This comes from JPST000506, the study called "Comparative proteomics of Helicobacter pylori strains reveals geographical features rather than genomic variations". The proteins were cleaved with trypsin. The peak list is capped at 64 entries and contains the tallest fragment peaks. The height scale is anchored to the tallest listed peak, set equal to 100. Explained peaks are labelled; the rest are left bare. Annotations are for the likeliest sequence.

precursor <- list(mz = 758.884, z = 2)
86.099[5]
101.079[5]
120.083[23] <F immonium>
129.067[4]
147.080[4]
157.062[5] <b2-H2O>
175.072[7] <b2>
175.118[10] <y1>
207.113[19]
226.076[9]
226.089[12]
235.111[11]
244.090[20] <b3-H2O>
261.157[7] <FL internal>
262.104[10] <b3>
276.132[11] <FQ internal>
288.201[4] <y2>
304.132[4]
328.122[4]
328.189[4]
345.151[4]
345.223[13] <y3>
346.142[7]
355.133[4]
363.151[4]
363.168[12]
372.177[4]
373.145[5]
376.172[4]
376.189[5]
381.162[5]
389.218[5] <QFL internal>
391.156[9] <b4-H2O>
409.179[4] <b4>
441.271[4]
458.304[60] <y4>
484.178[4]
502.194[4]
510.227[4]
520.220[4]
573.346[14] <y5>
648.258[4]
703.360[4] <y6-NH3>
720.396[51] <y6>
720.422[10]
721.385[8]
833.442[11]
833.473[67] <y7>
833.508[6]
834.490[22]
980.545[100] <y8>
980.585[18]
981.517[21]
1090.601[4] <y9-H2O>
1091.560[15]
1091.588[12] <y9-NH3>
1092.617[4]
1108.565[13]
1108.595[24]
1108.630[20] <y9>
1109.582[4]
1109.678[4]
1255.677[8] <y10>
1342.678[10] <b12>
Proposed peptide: SSSFQFLFDLGLR (prob. 99%)
PTMs: none; Calculated monoisotopic mass: 1515.7722 Da; From protein: Hop family outer membrane protein HopF (hopF, A0A7K1NYD2); Residues: 414-426; Species: Helicobacter pylori; Order not fixed by the main ion series: none